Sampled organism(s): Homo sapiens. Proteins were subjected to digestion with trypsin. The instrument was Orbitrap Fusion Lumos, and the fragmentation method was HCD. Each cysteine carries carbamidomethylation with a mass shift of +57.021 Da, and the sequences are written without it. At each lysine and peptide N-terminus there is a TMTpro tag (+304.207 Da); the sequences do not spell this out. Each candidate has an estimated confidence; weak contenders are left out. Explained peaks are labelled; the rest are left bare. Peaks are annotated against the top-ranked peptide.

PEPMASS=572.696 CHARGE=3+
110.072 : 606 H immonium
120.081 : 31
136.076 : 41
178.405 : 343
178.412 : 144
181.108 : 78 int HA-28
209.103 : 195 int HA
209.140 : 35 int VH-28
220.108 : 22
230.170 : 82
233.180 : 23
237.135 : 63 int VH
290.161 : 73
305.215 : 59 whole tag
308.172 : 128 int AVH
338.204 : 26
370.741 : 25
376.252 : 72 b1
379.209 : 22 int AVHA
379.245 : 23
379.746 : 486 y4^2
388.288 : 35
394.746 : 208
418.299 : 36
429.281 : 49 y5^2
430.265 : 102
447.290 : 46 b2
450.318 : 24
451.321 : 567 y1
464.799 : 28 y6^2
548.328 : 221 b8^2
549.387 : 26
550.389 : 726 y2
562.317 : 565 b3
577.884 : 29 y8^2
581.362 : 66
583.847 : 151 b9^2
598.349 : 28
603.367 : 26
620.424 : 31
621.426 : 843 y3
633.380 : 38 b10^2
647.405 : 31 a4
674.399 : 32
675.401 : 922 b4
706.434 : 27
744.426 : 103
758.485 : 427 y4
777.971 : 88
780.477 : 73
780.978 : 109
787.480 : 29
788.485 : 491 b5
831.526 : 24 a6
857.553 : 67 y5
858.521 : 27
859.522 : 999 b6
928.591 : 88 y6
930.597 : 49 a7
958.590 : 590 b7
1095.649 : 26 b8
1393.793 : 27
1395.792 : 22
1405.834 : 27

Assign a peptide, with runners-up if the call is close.
AADLLAVHAVK
Confidence in the match: confident, 99%